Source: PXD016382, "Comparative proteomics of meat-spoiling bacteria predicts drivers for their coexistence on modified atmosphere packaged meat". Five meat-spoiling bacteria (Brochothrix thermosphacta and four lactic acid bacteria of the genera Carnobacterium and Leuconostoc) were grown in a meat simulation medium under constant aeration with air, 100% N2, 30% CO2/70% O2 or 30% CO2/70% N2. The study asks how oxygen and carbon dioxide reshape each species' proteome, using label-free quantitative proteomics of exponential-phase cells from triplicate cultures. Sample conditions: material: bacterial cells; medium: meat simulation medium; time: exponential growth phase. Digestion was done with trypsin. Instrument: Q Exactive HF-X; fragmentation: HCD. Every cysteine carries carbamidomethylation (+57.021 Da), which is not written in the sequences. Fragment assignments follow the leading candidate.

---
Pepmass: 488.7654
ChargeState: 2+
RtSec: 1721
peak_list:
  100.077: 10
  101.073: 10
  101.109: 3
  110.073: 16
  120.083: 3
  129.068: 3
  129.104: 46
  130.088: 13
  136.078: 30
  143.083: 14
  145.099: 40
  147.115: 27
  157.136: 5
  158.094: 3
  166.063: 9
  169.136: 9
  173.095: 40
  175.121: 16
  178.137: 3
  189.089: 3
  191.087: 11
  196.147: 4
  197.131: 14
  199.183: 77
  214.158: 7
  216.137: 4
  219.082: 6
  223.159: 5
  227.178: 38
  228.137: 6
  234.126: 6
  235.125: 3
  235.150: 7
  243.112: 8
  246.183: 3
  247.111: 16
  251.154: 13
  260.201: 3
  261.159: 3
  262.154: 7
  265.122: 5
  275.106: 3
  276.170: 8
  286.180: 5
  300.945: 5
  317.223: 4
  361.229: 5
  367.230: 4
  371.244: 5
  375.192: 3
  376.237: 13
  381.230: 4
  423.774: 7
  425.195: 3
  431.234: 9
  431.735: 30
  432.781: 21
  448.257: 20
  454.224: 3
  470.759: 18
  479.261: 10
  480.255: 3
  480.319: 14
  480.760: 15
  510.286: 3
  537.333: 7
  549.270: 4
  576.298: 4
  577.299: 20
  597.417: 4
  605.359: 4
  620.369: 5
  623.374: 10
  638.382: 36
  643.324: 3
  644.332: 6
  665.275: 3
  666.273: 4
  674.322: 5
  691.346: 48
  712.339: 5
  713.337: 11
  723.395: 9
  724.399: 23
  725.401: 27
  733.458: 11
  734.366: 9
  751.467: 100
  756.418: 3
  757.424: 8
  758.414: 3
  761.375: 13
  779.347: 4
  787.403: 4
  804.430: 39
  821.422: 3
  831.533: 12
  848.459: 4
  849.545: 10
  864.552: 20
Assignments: 145.10 a2; 158.09 y1-NH3; 173.10 b2; 175.12 y1; 262.15 y2; 286.18 b3; 431.23 y4-NH3; 448.26 y4; 577.30 y5; 674.32 y6-NH3; 691.35 y6; 787.40 y7-NH3; 804.43 y7
Proposed peptides:
1. TALNESVSR [0.99]
PTMs: none | Chemical formula: C39H69N13O16 | Calculated mass: 975.4985 Da | Share of listed intensity explained: 21% | From protein: histidine kinase (RAK27_04045, A0AAW9JN28) | Location: 314-322 | Observed mass: 975.516 Da | Stretches of unproven order: T1-A2, S6-V7
Likely also present: LLLTRPHK/2 at m/z 489.32, with 147.12 y1; 227.18 b2; 381.23 y3; 537.33 y4; 597.42 b5; 638.38 y5; 751.47 y6; 831.53 b7; 864.55 y7